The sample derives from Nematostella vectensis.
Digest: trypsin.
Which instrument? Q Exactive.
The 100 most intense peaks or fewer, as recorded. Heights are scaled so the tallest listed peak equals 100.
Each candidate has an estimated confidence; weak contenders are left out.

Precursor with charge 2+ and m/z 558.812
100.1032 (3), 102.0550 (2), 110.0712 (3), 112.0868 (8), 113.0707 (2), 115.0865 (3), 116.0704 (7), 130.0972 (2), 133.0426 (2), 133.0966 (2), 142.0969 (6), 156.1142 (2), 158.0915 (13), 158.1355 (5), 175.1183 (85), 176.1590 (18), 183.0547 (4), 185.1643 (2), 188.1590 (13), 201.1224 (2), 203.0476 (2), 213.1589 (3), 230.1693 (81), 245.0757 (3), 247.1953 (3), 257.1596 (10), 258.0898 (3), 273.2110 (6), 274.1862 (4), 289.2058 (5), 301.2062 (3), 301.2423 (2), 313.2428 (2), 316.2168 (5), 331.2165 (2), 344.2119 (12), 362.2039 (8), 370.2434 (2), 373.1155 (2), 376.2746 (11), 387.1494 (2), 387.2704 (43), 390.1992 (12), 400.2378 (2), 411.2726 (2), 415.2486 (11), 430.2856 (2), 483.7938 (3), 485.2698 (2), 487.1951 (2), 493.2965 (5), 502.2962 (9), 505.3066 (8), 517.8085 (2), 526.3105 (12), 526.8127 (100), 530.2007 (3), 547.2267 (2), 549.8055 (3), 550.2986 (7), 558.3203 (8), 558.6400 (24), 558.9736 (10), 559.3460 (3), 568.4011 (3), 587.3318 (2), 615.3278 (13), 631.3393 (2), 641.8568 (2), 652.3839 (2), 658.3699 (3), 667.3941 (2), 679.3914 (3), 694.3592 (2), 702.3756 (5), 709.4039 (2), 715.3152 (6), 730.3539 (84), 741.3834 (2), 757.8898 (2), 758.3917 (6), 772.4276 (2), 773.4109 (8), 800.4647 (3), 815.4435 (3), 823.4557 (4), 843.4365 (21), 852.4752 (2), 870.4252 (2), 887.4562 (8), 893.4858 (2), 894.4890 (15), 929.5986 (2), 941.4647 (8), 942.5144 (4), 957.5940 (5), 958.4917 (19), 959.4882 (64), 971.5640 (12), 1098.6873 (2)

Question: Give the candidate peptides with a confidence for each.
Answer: [+229.1629]-NAAEDIVR
Chance of being right: 0.99

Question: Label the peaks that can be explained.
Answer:
175.1183	y1
730.3539	b5
230.1693	tag ion
387.2704	y3
843.4365	b6
615.3278	b4
158.0915	y1-17
344.2119	b1
415.2486	b2
257.1596	y2-17
502.2962	y4
112.0868	imm(R-17)
773.4109	y7
550.2986	p-17^2+
702.3756	y6
316.2168	a1
274.1862	y2
942.5144	b7
549.8055	p-18^2+
815.4435	a6
631.3393	y5
370.2434	y3-17
387.1494	internal-AAED
102.0550	imm(E)
485.2698	y4-17
587.3318	a4

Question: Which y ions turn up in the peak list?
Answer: y1, y2, y3, y4, y5, y6 and y7.

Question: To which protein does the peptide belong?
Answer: Endothelin-converting enzyme 1 (NEMVEDRAFT_v1g105766, A7S632), residues 642 to 649.

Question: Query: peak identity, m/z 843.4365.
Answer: The signal at m/z 843.4365 corresponds to b6, namely the first 6 residues (NAAEDI), charge 1+.

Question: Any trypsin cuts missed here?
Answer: Count: 0.